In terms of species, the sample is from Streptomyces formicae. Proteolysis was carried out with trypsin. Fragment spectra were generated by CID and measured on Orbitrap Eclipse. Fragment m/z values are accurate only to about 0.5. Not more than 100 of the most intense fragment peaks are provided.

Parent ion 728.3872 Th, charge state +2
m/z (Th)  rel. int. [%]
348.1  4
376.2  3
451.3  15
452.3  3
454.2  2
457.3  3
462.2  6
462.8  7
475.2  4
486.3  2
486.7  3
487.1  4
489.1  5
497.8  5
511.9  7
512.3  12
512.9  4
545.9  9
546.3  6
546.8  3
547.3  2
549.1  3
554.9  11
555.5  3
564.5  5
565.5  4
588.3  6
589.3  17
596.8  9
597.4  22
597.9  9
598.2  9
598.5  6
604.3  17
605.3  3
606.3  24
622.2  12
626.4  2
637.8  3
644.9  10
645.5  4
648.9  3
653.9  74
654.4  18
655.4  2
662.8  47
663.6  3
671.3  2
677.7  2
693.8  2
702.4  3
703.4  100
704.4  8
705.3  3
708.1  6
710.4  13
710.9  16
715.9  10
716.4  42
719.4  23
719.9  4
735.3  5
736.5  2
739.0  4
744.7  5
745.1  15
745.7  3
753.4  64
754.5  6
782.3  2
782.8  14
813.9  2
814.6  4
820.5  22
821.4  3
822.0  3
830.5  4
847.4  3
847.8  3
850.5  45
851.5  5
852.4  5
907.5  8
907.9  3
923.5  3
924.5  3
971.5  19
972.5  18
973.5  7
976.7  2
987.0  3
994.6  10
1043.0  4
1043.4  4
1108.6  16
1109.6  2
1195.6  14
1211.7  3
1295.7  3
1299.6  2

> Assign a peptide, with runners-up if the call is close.
1) [TMTpro]-ADLVFGSNSEL	0.99

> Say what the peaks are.
y3 (348.1), b1 (376.2), y4 (462.2), y6-H2O (588.3), y6-NH3 (589.3), b3 (604.3), b3 isotope (605.3), y6 (606.3), b4 (703.4), b4 isotope (704.4), prec-H2O²⁺ (719.4), y7-H2O (735.3), y7-H2O isotope (736.5), y7 (753.4), y7 isotope (754.5), b5 (850.5), b5 isotope (851.5), y8 (852.4), b6 (907.5), b7 (994.6), b8 (1108.6), b8 isotope (1109.6), b9 (1195.6)

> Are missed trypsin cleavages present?
None were missed.

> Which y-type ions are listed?
y3, y4, y6, y7 and y8.

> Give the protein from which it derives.
Catalase-peroxidase (katG, A0ABY3WQJ1), residues 697 to 707.

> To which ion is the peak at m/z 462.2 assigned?
The ion at m/z 462.2 is y4, corresponding to the last 4 residues (NSEL), charge 1+.